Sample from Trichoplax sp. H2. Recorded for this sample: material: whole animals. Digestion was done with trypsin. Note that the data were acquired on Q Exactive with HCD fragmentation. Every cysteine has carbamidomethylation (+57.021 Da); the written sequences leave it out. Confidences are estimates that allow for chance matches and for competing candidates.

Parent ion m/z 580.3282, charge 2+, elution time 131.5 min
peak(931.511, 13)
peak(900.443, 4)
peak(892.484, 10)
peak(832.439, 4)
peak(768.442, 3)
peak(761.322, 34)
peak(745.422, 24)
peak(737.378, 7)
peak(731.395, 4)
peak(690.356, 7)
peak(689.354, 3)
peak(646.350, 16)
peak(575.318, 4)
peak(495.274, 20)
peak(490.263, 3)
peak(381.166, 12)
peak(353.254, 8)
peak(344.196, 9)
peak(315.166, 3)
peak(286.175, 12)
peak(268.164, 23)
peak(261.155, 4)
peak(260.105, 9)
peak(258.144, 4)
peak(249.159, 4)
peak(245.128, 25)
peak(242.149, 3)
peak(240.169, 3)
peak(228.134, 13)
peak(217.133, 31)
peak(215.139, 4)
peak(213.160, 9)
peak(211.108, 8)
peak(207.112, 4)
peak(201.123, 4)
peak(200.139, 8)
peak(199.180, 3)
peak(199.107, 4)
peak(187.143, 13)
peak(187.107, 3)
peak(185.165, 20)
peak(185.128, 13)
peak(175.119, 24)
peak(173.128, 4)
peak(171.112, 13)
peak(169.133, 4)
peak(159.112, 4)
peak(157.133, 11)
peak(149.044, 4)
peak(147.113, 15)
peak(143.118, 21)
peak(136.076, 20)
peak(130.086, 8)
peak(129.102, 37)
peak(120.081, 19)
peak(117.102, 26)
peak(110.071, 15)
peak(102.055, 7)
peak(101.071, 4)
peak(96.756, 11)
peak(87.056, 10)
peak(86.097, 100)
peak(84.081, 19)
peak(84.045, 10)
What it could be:
#1 VAPFVASNLNK [firm, 99%]
Precursor error: +1.8 ppm
Observed mass: 1158.642 Da
Residues the ladder does not order: V1-A2, S7-L9
Peaks accounted for: 84.081 is immonium K-NH3, 86.097 is immonium L/I, 87.056 is immonium N, 120.081 is immonium F, 129.102 is y1-H2O, 130.086 is y1-NH3, 143.118 is a2, 147.113 is y1, 171.112 is b2, 240.169 is a3, 258.144 is internal VAS, 261.155 is y2, 268.164 is b3, 315.166 is y6-NH3++, 344.196 is internal PFV, 495.274 is y9++, 575.318 is y5, 646.350 is y6, 745.422 is y7, 892.484 is y8